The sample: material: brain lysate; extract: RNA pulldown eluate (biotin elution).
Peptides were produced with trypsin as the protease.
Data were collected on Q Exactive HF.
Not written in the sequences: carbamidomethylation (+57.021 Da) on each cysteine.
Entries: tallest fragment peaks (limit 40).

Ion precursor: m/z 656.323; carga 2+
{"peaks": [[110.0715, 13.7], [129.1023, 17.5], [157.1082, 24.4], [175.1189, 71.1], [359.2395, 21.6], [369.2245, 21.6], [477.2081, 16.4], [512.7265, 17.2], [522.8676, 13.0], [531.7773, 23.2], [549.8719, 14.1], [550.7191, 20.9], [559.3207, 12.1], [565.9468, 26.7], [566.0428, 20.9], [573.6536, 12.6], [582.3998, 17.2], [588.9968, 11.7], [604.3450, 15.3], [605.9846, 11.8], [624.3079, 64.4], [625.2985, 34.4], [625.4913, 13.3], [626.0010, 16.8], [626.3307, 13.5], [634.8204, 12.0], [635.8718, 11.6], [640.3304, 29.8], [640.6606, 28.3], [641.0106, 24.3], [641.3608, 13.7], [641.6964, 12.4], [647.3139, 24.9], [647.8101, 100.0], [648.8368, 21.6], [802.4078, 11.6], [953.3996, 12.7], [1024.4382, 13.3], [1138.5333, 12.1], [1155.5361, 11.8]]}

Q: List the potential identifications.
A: RSHENEAEALR [0.99]

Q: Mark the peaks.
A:
* 110.0715 = imm. H
* 157.1082 = y(1)-H2O
* 175.1189 = y(1)
* 359.2395 = y(3)
* 477.2081 = b(8)^2
* 512.7265 = b(9)^2
* 559.3207 = y(5)
* 647.3139 = precursor-H2O^2
* 647.8101 = precursor-NH3^2
* 802.4078 = y(7)
* 953.3996 = b(8)
* 1024.4382 = b(9)
* 1155.5361 = y(10)

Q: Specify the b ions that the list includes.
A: b8 and b9.